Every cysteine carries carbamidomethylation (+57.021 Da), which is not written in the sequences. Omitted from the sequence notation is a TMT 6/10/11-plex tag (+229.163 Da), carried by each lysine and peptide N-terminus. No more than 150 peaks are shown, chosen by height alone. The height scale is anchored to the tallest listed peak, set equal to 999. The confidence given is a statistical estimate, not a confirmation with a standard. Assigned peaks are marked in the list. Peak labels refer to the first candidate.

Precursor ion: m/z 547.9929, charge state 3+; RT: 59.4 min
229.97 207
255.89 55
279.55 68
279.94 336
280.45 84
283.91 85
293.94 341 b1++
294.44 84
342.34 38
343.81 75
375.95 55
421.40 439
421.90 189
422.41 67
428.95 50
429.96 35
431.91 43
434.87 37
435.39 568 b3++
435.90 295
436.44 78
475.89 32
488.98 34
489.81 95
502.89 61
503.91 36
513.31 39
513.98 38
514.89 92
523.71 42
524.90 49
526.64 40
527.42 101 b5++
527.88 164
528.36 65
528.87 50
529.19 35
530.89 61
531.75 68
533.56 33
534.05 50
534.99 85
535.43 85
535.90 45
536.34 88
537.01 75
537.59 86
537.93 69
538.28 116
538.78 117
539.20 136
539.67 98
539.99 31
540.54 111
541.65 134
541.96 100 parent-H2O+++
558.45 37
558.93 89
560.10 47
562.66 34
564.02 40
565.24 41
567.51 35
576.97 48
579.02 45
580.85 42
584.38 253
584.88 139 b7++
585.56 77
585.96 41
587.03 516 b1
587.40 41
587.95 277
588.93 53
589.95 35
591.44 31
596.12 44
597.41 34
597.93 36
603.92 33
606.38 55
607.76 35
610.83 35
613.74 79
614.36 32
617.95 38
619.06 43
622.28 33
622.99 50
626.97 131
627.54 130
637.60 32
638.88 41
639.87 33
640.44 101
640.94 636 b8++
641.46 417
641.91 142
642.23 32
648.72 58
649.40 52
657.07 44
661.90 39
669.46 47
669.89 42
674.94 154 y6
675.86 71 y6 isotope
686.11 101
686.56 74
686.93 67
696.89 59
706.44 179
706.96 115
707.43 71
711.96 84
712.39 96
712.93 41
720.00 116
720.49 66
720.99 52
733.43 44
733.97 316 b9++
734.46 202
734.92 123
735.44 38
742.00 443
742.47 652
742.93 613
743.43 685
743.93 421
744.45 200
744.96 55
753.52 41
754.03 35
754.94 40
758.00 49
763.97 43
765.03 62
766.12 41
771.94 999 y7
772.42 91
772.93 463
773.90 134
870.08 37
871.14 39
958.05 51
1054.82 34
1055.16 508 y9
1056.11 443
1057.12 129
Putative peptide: KPWPSGGLWR
ID confidence: fairly high, 90%
Molecular formula: C73[13C]8H122N18[15N]2O16
Calculated mass: 1640.9557 Da
Mass error: +0.7 ppm
Explained intensity: 24%
Backbone bonds with an ion: 7 of 9
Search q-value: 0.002
Source protein: Papilin (PAPLN, O95428)

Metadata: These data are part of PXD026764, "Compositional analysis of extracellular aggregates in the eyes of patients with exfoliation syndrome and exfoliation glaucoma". Taxonomy: Homo sapiens. Conditions of this sample: material: lens capsule; fraction: 40% acetonitrile elution step. The proteins were cleaved with trypsin. Instrument: Orbitrap Fusion, CID. Low-resolution MS/MS; allow 0.5 m/z on fragment masses.